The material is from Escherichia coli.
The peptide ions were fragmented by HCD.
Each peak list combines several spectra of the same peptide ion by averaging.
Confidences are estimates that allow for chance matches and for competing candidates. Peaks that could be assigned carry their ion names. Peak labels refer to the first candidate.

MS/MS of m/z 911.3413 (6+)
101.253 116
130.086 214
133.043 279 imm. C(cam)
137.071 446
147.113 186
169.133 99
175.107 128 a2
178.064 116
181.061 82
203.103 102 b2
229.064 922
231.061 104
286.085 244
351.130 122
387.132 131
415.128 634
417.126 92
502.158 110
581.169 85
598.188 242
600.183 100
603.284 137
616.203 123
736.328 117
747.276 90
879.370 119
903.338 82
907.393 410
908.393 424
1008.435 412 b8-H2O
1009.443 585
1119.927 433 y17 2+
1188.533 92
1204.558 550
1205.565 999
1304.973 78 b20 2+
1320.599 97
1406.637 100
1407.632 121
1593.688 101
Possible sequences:
1) TTC(cam)YRPSC(cam)C(cam)VSSC(cam)C(cam)RPQC(cam)C(cam)QPAC(cam)C(cam)QPTC(cam)C(cam)RPSC(cam)C(cam)ETTC(cam)C(cam)HPR | low, 60%